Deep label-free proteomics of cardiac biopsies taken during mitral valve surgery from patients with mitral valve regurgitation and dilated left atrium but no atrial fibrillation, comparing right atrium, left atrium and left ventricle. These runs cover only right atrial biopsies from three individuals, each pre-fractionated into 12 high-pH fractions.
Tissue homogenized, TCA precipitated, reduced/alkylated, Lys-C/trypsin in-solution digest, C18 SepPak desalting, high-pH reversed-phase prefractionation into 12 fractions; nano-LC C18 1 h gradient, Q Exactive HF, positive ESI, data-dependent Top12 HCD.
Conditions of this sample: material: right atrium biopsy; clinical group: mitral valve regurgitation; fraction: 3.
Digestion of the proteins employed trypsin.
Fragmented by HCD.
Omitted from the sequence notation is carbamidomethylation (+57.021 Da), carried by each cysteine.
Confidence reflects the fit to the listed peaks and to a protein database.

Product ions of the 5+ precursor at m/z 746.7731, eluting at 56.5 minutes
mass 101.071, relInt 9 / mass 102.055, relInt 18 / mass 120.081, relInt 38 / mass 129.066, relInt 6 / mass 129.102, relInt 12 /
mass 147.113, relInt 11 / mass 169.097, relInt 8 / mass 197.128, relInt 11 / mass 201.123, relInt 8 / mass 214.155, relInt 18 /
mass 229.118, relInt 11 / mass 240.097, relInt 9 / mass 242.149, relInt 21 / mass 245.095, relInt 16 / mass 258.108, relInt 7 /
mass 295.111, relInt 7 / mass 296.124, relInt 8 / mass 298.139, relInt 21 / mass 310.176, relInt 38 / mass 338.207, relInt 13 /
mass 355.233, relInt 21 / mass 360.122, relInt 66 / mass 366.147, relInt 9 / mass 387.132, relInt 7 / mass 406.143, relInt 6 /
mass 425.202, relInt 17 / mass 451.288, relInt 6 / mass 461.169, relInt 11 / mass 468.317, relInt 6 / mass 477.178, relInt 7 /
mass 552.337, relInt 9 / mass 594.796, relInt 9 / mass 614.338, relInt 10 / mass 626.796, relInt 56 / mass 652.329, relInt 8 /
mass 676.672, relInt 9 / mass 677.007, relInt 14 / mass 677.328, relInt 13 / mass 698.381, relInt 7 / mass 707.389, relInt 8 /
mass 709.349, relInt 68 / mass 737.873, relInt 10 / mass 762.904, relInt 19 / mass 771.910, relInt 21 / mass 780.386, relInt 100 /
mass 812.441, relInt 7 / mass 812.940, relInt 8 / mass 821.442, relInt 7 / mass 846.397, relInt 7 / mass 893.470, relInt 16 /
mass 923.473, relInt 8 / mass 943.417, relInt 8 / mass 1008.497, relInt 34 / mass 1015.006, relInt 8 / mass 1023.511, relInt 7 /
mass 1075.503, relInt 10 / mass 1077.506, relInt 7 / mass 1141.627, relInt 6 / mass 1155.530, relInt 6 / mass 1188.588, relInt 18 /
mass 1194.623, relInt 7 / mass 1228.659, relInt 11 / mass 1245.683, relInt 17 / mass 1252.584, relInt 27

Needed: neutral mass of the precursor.
Neutral mass = 5 × (m/z − 1.00728) = 3728.829 Da.

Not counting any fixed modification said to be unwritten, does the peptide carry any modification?
Yes, list oxidation on M18 and oxidation on M24.

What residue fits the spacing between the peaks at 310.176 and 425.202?
Observed 115.026, residue mass 115.027, matched to aspartate (D).

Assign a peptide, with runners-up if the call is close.
QLLLTQADKFSPAEVEQM[+15.9949]FALTPM[+15.9949]DLAGNIDYK, 0.99

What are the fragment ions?
m/z 147.113: y1
m/z 310.176: y2
m/z 425.202: y3
m/z 652.329: y5
m/z 709.349: y6
m/z 780.386: y7
m/z 893.470: y8
m/z 1008.497: y9
m/z 1155.530: y10
m/z 1252.584: y11
m/z 626.796: y11(2+)
m/z 242.149: b2
m/z 355.233: b3
m/z 468.317: b4
m/z 1245.683: b11
m/z 707.389: b13(2+)
m/z 771.910: b14(2+)
m/z 821.442: b15(2+)
m/z 1023.511: b18(2+)
m/z 129.102: y1-H2O
m/z 1188.588: y11-CH4SO
m/z 594.796: y11-CH4SO(2+)
m/z 338.207: b3-NH3
m/z 451.288: b4-NH3
m/z 552.337: b5-NH3
m/z 1141.627: b10-NH3
m/z 1228.659: b11-NH3
m/z 614.338: b11-H2O(2+)
m/z 698.381: b13-H2O(2+)
m/z 762.904: b14-H2O(2+)
m/z 812.441: b15-H2O(2+)
m/z 1015.006: b18-NH3(2+)
m/z 101.071: a1
m/z 214.155: a2
m/z 129.066: internal AG
m/z 169.097: internal PA
m/z 201.123: internal EV-CO
m/z 229.118: internal EV
m/z 240.097: internal EQ-H2O
m/z 245.095: internal PM[+15.9949]
m/z 258.108: internal EQ
m/z 295.111: internal M[+15.9949]F
m/z 298.139: internal PAE
m/z 360.122: internal PM[+15.9949]D
m/z 366.147: internal M[+15.9949]FA
m/z 461.169: internal TPM[+15.9949]D
m/z 102.055: immonium E
m/z 120.081: immonium F
m/z 812.940: b15-H2O(2+)+i